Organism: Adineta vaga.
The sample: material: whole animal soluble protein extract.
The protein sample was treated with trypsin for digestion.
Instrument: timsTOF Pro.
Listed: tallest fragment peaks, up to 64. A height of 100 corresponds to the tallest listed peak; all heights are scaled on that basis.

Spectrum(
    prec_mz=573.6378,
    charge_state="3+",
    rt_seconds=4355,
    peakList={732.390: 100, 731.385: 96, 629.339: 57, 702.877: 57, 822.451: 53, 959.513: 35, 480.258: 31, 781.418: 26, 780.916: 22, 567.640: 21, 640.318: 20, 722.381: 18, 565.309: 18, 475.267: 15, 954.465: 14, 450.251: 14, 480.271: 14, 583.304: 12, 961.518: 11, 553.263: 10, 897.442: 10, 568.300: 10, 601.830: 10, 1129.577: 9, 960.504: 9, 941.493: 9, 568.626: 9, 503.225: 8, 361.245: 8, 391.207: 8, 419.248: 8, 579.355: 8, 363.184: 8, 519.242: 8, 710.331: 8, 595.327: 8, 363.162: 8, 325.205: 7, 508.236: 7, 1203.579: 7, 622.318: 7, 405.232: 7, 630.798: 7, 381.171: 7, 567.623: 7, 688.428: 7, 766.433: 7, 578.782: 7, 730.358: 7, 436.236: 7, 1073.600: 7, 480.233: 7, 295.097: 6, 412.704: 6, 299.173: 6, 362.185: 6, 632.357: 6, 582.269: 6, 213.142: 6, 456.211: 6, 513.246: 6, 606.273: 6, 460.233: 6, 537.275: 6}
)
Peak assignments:
361.245 y3 +TLK
579.355 y5 +AF
822.451 y7 +GW
959.513 y8 +H
480.258 y8^2
565.309 y10^2 +GL
629.339 y12^2 +GA
702.877 y13^2 +F
731.385 y14^2 +G
780.916 y15^2 +V
897.442 b10
954.465 b11 +G
730.358 b15^2
941.493 y8-H2O
722.381 y14-H2O^2
567.640 p-H2O^3
299.173 int GAGL
781.418 y15^2 iso1
Call: GTVGFGAGLHGWAFTLK
Confidence: confident, 99%
Modified residues: none
Chemical formula: C82H119N21O20
Precursor error: -1.4 ppm
Explained intensity: 51%
Backbone bonds with an ion: 11 of 16
Neutral mass: 1717.892 Da
Residues the ladder does not order: G1-T2, G6-A7, G8-L9, A13-F14, L16-K17